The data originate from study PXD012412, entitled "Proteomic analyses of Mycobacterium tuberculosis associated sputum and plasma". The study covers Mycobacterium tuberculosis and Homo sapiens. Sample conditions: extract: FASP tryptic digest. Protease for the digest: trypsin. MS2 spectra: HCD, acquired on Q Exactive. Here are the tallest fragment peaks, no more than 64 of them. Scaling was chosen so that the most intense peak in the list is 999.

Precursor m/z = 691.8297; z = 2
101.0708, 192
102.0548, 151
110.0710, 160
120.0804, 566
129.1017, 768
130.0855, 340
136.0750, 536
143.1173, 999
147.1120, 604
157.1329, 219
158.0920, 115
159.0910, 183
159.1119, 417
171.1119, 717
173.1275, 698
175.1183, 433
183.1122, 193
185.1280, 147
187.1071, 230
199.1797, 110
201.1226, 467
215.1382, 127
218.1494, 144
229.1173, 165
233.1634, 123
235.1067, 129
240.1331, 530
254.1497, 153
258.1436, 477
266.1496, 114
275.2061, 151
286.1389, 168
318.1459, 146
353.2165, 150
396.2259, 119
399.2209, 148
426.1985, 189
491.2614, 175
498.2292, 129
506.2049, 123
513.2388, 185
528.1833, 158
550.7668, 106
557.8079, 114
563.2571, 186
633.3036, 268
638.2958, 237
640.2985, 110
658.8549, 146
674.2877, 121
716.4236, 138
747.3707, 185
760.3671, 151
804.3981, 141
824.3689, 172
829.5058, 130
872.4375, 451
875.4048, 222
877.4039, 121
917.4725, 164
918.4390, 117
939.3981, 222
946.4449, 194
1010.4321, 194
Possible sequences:
1. LGM[+15.9949]FNIQHC[+47.9847]KK - 0.90
Modifications: oxidation on M3 and trioxidation on C9; Calculated mass: 1381.6482 Da; Explained intensity: 35%; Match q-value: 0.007; Species: Homo sapiens; Measured neutral mass: 1381.645 Da; Residues whose order the peaks leave open: L1-G2, I6-Q7
Peaks accounted for:
- y1, 147.1120
- y2, 275.2061
- y3, 426.1985
- y4, 563.2571
- y6, 804.3981
- y7, 918.4390
- b2, 171.1119
- b3, 318.1459
- y1-H2O, 129.1017
- y1-NH3, 130.0855
- y5-NH3, 674.2877
- b3-CH4SO, 254.1497
- a2, 143.1173
- imm(Q), 101.0708
- imm(H), 110.0710
- imm(F), 120.0804